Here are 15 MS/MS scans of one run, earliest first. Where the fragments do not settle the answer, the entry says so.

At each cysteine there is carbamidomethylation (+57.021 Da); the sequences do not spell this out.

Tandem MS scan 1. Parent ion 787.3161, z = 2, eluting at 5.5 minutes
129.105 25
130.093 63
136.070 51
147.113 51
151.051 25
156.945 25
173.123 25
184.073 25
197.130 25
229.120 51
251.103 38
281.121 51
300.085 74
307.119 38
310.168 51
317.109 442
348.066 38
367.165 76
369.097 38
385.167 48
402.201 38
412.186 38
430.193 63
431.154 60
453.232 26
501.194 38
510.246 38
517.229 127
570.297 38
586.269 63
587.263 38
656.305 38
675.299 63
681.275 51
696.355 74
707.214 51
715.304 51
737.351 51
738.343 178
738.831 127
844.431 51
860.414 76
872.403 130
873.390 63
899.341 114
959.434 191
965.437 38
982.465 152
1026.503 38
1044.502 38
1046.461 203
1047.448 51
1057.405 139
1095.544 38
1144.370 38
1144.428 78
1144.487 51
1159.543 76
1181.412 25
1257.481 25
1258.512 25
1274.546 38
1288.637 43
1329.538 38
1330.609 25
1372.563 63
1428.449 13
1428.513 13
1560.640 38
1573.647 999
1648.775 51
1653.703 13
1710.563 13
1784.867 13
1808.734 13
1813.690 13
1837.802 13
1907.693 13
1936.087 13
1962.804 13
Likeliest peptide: SNDLSSAS[+79.9663]QM[+15.9949]FYK [confident]
Fragment annotation: {"147.11": "y1", "184.07": "b2-H2O", "300.09": "b3-NH3", "317.11": "b3", "402.20": "a4", "412.19": "b4-H2O", "430.19": "b4", "517.23": "b5", "586.27": "y4-H2O", "587.26": "y4-NH3", "675.30": "b7", "715.30": "y5-NH3", "872.40": "y7-H3PO4", "899.34": "y6", "959.43": "y8-H3PO4", "1046.46": "y9-H3PO4", "1057.41": "y8", "1144.43": "y9", "1159.54": "y10-H3PO4", "1329.54": "b12-H3PO4", "1372.56": "y11"}

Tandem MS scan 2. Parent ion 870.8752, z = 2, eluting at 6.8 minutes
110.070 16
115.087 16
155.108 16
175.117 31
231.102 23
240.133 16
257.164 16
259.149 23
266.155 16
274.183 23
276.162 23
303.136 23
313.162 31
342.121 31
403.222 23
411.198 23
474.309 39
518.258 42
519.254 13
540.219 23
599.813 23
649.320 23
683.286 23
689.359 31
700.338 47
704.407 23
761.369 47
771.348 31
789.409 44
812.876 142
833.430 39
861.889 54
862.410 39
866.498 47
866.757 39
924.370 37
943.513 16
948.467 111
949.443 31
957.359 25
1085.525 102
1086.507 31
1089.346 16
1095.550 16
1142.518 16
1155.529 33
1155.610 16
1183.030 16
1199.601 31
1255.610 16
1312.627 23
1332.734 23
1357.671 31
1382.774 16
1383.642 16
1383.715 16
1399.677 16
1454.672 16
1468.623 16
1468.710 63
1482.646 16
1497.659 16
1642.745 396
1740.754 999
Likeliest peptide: S[+79.9663]SSSNLHDETESLVR [likely] or SSS[+79.9663]SNLHDETESLVR [unlikely] or SS[+79.9663]SSNLHDETESLVR [unlikely]
The doubt is over which residue is modified.
Fragment annotation (best match): {"110.07": "Imm-H", "175.12": "y1", "257.16": "y2-NH3", "274.18": "y2", "474.31": "y4", "599.81": "y10++", "700.34": "y12++", "704.41": "y6", "833.43": "y7", "948.47": "y8", "1085.53": "y9", "1312.63": "y11", "1399.68": "y12", "1468.71": "y13-H2O"}

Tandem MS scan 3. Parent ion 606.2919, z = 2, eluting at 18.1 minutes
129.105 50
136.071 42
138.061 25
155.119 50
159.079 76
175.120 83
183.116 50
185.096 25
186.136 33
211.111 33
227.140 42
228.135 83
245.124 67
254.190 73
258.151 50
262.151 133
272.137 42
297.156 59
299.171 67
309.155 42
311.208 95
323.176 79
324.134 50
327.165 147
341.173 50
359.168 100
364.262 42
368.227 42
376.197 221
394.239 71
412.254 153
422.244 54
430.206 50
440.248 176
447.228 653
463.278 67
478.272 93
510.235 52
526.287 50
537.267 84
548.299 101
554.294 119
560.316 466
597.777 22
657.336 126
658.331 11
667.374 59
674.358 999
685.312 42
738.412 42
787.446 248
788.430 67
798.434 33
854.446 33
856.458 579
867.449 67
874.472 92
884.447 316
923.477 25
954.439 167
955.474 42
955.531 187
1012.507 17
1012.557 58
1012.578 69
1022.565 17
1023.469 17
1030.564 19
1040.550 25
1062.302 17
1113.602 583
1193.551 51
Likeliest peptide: TGVS[+79.9663]LNLANSR [confident]
Fragment annotation: {"159.08": "b2", "175.12": "y1", "228.14": "LN internal", "245.12": "y2-NH3", "262.15": "y2", "299.17": "NLA internal", "327.17": "b4-H3PO4", "359.17": "y3-NH3", "376.20": "y3", "412.25": "LNLA internal", "430.21": "y4-NH3", "440.25": "b5-H3PO4", "447.23": "y4", "478.27": "y9-H3PO4++", "554.29": "b6-H3PO4", "560.32": "y5", "597.78": "precursor-NH3++", "657.34": "y6-NH3", "667.37": "b7-H3PO4", "674.36": "y6", "738.41": "b8-H3PO4", "787.45": "y7", "856.46": "y8-H3PO4", "954.44": "y8", "955.53": "y9-H3PO4", "1012.56": "y10-H3PO4"}

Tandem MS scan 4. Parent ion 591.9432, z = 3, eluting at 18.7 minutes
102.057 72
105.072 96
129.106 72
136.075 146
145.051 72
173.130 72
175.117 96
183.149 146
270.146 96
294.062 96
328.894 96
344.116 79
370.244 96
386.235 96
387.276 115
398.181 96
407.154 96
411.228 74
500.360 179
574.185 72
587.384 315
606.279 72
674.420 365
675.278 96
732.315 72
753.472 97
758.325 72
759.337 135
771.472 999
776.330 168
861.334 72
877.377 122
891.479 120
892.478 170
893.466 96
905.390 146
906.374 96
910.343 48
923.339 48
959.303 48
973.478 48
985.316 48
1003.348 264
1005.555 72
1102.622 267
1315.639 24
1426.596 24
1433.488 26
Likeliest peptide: GGYGRDS[+79.9663]TEPSSLLVR [probable] or GGYGRDST[+79.9663]EPSSLLVR [unlikely]
The doubt is over which residue is modified.
Fragment annotation (best match): {"136.08": "Imm-Y", "175.12": "y1", "370.24": "y3-NH3", "386.24": "y7++", "387.28": "y3", "500.36": "y4", "587.38": "y5", "674.42": "y6", "675.28": "b7-H3PO4", "753.47": "y7-H2O", "771.47": "y7", "776.33": "b8-H3PO4", "905.39": "b9-H3PO4", "1003.35": "b9"}

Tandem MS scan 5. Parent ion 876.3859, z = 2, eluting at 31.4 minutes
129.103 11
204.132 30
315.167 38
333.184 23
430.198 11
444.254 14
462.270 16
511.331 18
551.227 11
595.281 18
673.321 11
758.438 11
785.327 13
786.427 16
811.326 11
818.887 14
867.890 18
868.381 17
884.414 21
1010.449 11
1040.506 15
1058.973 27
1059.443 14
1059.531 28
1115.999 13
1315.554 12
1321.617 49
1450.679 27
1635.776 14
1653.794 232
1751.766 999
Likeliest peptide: RLS[+79.9663]NGYLGSEFDEGK [probable]
Fragment annotation: {"129.10": "y1-H2O", "204.13": "y2", "315.17": "y3-H2O", "430.20": "y4-H2O", "551.23": "b4", "595.28": "y5", "786.43": "b7-H3PO4", "868.38": "y8", "884.41": "b7", "1010.45": "b9-H2O", "1059.53": "b10-H3PO4", "1315.55": "y12", "1321.62": "b12-H3PO4", "1450.68": "b13-H3PO4", "1751.77": "precursor"}

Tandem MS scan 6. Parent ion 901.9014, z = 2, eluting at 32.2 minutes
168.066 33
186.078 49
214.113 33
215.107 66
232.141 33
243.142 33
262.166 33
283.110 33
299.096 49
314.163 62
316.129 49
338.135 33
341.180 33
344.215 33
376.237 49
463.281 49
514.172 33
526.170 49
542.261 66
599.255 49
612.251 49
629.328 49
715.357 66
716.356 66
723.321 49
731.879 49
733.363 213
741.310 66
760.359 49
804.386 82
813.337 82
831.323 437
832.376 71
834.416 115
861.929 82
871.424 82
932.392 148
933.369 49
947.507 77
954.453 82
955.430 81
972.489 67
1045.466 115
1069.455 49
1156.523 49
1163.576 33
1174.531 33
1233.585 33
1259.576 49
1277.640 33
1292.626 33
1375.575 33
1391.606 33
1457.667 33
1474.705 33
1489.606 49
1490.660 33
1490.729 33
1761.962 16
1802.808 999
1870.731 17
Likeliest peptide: DVVNNSELTPTS[+79.9663]SFGR [possible] or DVVNNSELTPTSS[+79.9663]FGR [possible] or DVVNNSELTPT[+79.9663]SSFGR [unlikely]
The doubt is over which residue is modified.
Fragment annotation (best match): {"232.14": "y2", "316.13": "NNS internal", "542.26": "b5", "612.25": "b6-NH3", "733.36": "y7-H3PO4", "741.31": "b7-NH3", "813.34": "y7-H2O", "834.42": "y8-H3PO4", "871.42": "b8", "932.39": "y8", "947.51": "y9-H3PO4", "954.45": "b9-H2O", "955.43": "b9-NH3", "1045.47": "y9", "1156.52": "y10-H2O", "1163.58": "y11-H3PO4", "1174.53": "y10", "1375.58": "y12", "1489.61": "y13", "1490.73": "y14-H3PO4", "1802.81": "precursor"}

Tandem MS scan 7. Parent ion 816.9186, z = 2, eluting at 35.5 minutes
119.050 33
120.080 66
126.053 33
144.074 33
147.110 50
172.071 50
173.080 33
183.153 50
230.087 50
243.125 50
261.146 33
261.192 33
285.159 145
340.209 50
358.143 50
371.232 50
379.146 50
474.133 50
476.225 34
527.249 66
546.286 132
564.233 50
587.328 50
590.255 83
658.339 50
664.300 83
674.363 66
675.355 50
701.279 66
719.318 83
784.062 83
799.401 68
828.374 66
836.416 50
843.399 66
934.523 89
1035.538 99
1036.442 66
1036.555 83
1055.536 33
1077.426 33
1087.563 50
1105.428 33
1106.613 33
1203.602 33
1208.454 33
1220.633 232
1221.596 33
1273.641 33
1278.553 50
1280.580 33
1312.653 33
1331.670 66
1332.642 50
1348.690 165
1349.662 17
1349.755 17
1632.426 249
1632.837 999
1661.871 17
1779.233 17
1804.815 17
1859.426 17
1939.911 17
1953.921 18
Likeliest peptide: NGIQNATFIQGDLNK [probable]
Fragment annotation: {"120.08": "Imm-F", "172.07": "b2", "285.16": "b3", "527.25": "b5", "546.29": "y5", "1035.54": "y9", "1087.56": "b10", "1203.60": "y11-NH3", "1220.63": "y11", "1331.67": "y12-NH3", "1348.69": "y12", "1632.84": "precursor"}

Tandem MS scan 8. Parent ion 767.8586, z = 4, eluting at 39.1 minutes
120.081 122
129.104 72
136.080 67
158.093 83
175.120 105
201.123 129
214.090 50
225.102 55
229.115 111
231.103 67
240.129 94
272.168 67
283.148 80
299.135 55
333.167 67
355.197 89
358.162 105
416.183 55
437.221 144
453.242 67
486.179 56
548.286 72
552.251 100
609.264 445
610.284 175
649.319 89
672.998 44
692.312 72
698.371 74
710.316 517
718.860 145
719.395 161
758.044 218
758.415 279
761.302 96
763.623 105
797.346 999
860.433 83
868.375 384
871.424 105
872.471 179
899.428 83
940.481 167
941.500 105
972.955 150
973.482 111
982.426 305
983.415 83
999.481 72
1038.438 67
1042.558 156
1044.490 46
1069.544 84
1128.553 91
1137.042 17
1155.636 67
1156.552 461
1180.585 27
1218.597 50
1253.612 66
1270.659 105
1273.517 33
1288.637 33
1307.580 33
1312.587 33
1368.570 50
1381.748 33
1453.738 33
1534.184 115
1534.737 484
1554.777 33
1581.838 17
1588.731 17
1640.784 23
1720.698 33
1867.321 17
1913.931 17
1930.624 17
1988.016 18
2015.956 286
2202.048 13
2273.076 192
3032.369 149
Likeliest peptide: DLEPTRLDESPKTEEFGAANASTGDFDR [confident]
Fragment annotation: {"120.08": "Imm-F", "158.09": "y1-NH3", "175.12": "y1", "201.12": "a2", "229.12": "b2", "358.16": "b3", "437.22": "y3", "552.25": "y4", "609.26": "y5", "692.31": "y6-H2O", "710.32": "y6", "758.04": "b21+++", "797.35": "y7", "868.38": "y8", "940.48": "b8", "972.96": "b17++", "982.43": "y9", "999.48": "b18-H2O++", "1128.55": "a10", "1156.55": "b10", "1253.61": "b11", "1307.58": "y24++", "2015.96": "b18"}

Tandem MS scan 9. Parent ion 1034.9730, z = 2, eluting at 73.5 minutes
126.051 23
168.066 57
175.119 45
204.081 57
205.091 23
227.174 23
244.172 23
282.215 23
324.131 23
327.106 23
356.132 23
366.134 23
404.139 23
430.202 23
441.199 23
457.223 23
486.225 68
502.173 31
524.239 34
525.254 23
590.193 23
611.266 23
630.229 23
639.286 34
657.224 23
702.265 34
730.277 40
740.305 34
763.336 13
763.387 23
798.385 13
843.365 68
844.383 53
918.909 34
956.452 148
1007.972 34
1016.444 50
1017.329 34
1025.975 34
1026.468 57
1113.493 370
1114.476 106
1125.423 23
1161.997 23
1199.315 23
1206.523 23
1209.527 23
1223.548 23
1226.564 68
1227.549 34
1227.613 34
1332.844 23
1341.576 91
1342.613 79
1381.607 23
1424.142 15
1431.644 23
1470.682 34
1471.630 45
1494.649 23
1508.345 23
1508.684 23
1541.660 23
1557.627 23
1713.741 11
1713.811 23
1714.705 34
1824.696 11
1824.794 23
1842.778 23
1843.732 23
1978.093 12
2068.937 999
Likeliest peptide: IIEGDAEDLPFETDYADR [confident]
Fragment annotation: {"175.12": "y1", "227.17": "b2", "524.24": "y4", "843.37": "b8", "956.45": "b9", "1016.44": "y8", "1025.98": "precursor-H2O++", "1026.47": "precursor-NH3++", "1113.49": "y9", "1209.53": "y10-NH3", "1226.56": "y10", "1341.58": "y11", "1541.66": "y13", "1713.74": "y15", "1842.78": "y16", "2068.94": "precursor"}

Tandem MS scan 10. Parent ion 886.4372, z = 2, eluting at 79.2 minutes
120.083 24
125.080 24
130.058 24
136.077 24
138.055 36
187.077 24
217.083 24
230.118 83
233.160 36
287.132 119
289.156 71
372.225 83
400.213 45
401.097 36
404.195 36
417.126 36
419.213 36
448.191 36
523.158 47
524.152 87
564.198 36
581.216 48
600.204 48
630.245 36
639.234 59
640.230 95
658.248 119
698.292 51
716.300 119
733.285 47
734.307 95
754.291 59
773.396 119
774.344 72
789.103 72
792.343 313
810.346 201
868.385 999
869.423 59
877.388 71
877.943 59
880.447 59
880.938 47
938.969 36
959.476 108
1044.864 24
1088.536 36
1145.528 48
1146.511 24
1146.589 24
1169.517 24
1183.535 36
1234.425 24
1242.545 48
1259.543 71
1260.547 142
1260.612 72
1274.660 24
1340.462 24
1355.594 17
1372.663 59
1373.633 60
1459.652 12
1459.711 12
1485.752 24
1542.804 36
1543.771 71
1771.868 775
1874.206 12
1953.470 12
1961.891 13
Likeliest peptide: TQGLINGEWANALDNR [probable]
Fragment annotation: {"230.12": "b2", "287.13": "b3", "289.16": "y2", "372.23": "a4", "400.21": "b4", "404.20": "y3", "773.40": "y7", "877.94": "precursor-NH3++", "959.48": "y8", "1145.53": "y10", "1242.55": "y11-NH3", "1372.66": "y12", "1485.75": "y13", "1771.87": "precursor"}

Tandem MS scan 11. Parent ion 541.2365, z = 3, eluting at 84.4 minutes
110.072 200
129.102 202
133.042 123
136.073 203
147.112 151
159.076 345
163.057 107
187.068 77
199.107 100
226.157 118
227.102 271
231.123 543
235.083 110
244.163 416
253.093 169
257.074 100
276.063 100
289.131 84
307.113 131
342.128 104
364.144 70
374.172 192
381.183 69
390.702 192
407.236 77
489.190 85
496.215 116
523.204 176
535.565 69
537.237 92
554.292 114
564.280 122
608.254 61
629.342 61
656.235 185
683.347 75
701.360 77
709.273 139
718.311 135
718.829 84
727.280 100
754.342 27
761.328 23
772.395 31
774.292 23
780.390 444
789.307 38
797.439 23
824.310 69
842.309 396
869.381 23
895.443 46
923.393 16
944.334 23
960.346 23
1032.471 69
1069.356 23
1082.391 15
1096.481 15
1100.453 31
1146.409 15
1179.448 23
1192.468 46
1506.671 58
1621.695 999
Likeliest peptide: DACDKHDPEFYPK [confident]
Fragment annotation: {"110.07": "Imm-H", "129.10": "y1-H2O", "133.04": "Imm-C(cam)", "136.07": "Imm-Y", "147.11": "y1", "159.08": "a2", "187.07": "b2", "199.11": "PE-CO internal", "227.10": "PE internal", "244.16": "y2", "253.09": "HD internal", "276.06": "CD internal", "342.13": "DPE internal", "364.14": "b6++", "374.17": "PEF internal", "390.70": "y6++", "407.24": "y3", "496.22": "DKHD internal", "535.57": "precursor-NH3+++", "554.29": "y4", "683.35": "y5", "709.27": "b6-H2O", "718.31": "y11++", "727.28": "b6", "780.39": "y6", "824.31": "b7-H2O", "842.31": "b7", "1032.47": "y8", "1506.67": "y12", "1621.70": "precursor"}

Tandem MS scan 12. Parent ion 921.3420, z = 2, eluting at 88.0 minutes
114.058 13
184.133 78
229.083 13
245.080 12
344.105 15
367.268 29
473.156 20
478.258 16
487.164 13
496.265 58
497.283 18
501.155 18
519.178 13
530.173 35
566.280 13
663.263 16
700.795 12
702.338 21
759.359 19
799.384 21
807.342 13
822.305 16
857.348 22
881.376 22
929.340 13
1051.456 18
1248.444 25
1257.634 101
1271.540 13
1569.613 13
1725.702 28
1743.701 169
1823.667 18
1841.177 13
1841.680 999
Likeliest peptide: [+42.0106]-ADDEGYEYGHS[+79.9663]PSHR [confident]
Fragment annotation: {"229.08": "b2", "344.11": "b3", "473.16": "b4", "478.26": "y4-H2O", "496.27": "y4", "530.17": "b5", "663.26": "y5", "700.80": "y12-H3PO4++", "702.34": "y6-H3PO4", "759.36": "y7-H3PO4", "857.35": "y7", "1051.46": "y9-H3PO4", "1248.44": "b11-H3PO4", "1271.54": "y11-H3PO4", "1569.61": "b14-H3PO4", "1841.68": "precursor"}

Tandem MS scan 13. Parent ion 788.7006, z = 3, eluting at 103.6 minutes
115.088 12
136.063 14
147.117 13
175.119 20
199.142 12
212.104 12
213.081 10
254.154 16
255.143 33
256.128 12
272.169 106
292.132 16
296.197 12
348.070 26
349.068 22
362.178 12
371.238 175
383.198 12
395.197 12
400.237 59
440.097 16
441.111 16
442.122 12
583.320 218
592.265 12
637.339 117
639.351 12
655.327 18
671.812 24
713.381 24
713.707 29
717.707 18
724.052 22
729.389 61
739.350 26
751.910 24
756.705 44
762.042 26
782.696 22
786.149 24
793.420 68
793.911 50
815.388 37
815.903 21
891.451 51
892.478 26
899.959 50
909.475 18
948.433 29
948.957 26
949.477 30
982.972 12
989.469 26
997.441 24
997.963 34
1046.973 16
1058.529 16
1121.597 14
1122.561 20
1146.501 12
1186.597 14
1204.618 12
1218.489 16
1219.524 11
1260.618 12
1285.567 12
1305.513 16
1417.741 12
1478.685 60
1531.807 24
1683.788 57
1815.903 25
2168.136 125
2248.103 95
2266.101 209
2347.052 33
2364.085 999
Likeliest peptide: VGSRPGT[+79.9663]PGGVSSRPQT[+79.9663]PDVPR [unlikely] or VGSRPGT[+79.9663]PGGVSS[+79.9663]RPQTPDVPR [unlikely] or VGSRPGT[+79.9663]PGGVS[+79.9663]SRPQTPDVPR [unlikely]
The doubt is over which residue is modified.
Fragment annotation (best match): {"175.12": "y1", "212.10": "PGG internal", "255.14": "y2-NH3", "272.17": "y2", "371.24": "y3", "383.20": "b4-NH3", "400.24": "b4", "583.32": "y5", "637.34": "b7-H3PO4", "639.35": "b14-H3PO4++", "751.91": "b16-H3PO4++", "782.70": "precursor-H2O+++", "815.39": "y15++", "891.45": "y8-H3PO4", "948.43": "b19-H3PO4++", "997.44": "b19++", "997.96": "b20-H3PO4++", "1046.97": "b20++", "1219.52": "b13", "1531.81": "y15-H3PO4", "1683.79": "b17-H3PO4", "2364.09": "precursor"}

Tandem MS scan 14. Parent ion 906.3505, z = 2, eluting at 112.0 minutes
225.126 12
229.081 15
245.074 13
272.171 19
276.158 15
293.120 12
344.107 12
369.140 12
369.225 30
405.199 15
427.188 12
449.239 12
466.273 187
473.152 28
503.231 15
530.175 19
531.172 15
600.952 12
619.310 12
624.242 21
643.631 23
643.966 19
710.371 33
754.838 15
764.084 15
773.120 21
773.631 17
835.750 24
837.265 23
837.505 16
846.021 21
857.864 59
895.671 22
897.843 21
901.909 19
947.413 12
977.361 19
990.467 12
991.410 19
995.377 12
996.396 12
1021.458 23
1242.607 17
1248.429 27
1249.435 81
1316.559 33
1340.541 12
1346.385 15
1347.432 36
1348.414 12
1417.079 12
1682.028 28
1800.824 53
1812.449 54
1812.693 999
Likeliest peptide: [+42.0106]-ADDEGYEYGHS[+79.9663]PPPR [probable] or [+42.0106]-ADDEGY[+79.9663]EYGHSPPPR [unlikely]
The doubt is over which residue is modified.
Fragment annotation (best match): {"229.08": "b2", "272.17": "y2", "344.11": "b3", "369.23": "y3", "466.27": "y4", "473.15": "b4", "530.18": "b5", "897.84": "precursor-NH3++", "1248.43": "b11-H3PO4"}

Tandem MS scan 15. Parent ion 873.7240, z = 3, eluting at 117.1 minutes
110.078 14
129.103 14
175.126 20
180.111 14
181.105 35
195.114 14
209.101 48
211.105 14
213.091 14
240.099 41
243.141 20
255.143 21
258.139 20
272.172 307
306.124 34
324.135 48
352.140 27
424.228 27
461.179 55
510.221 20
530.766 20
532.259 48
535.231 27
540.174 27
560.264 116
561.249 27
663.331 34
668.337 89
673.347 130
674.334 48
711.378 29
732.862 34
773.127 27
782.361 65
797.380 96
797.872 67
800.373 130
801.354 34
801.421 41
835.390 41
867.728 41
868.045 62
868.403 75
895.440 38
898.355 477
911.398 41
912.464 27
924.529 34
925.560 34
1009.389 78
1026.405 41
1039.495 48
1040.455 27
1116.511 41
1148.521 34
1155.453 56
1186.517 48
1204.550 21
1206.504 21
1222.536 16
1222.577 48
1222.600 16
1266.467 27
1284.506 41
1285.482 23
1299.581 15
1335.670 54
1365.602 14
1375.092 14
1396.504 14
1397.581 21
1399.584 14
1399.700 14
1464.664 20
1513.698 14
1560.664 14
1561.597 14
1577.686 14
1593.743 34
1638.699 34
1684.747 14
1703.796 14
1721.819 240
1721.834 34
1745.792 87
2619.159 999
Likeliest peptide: HADHVLKEEYLEEQPTCST[+79.9663]PR [likely] or HADHVLKEEYLEEQPTCS[+79.9663]TPR [unlikely] or HADHVLKEEYLEEQPT[+79.9663]CSTPR [unlikely]
The doubt is over which residue is modified.
Fragment annotation (best match): {"209.10": "b2", "255.14": "y2-NH3", "272.17": "y2", "306.12": "b3-H2O", "324.14": "b3", "560.26": "b5", "668.34": "b11++", "673.35": "b6", "732.86": "b12++", "797.38": "b13++", "800.37": "y7-H3PO4", "801.42": "b7", "867.73": "precursor-H2O+++", "868.05": "precursor-NH3+++", "898.36": "y7", "912.46": "b8-H2O", "1009.39": "y8-NH3", "1026.41": "y8", "1040.46": "b17++", "1148.52": "y18++", "1155.45": "y9", "1186.52": "y10-H3PO4", "1222.58": "b10", "1266.47": "y10-H2O", "1284.51": "y10", "1299.58": "y11-H3PO4", "1335.67": "b11", "1397.58": "y11", "1560.66": "y12", "1593.74": "b13", "1703.80": "b14-H2O", "1721.82": "b14", "2619.16": "precursor"}

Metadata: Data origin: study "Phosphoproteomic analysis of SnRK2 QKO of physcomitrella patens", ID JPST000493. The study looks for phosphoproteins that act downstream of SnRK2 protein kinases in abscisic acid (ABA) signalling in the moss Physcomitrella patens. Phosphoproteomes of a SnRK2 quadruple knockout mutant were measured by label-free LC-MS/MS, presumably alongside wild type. Phosphopeptide analysis by LC-MS/MS on a TripleTOF 5600; identification with Mascot and label-free quantification with Skyline. Conditions of this sample: organism: Physcomitrella patens. The proteins were cleaved with trypsin. Instrument of acquisition: TripleTOF 5600.